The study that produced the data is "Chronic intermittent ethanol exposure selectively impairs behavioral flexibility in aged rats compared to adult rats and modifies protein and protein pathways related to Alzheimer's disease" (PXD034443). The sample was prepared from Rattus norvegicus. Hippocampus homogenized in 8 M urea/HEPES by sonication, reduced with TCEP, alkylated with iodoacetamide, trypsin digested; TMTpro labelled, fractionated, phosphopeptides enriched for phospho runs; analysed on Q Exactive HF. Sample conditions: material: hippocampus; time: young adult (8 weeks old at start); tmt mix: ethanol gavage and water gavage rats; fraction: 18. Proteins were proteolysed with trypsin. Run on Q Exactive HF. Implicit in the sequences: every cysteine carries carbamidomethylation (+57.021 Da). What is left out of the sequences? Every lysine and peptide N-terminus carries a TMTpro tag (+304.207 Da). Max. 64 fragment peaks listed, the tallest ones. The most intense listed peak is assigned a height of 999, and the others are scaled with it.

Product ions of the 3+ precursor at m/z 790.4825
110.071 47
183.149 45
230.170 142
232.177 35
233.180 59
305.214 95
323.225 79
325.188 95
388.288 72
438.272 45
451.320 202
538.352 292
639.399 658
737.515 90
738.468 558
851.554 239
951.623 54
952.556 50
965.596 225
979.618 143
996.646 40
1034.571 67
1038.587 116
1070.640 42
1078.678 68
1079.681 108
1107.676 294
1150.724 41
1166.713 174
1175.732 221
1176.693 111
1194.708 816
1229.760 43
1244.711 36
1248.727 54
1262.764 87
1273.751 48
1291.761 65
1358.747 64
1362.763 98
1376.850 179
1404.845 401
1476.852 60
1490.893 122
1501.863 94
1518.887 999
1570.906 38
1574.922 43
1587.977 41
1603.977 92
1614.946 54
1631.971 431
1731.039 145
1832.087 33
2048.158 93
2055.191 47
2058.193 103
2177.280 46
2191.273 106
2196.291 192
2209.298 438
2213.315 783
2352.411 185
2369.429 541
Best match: KNQQSPINIVTSK [very strong, 99%]
Mods: only the fixed ones; Elemental formula: C86[13C]21H184N22[15N]6O30; Monoisotopic mass: 2368.4260 Da; Precursor error: -0.1 ppm; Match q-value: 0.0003; Observed mass: 2368.426 Da
Fragment ions: 451.320 y1 | 538.352 y2 | 639.399 y3 | 738.468 y4 | 965.596 y6 | 1078.678 y7 | 1175.732 y8 | 1262.764 y9 | 737.515 b1 | 851.554 b2 | 979.618 b3 | 1107.676 b4 | 1194.708 b5 | 1291.761 b6 | 1404.845 b7 | 1518.887 b8 | 1631.971 b9 | 1731.039 b10 | 1832.087 b11 | 1176.693 b5-18 | 1273.751 b6-18 | 1501.863 b8-17 | 1614.946 b9-17 | 951.623 a3 | 1079.681 a4 | 1166.713 a5 | 1376.850 a7 | 1490.893 a8 | 1603.977 a9 | 2369.429 precursor | 325.188 internal-PIN | 438.272 internal-PINI | 305.214 cleaved tag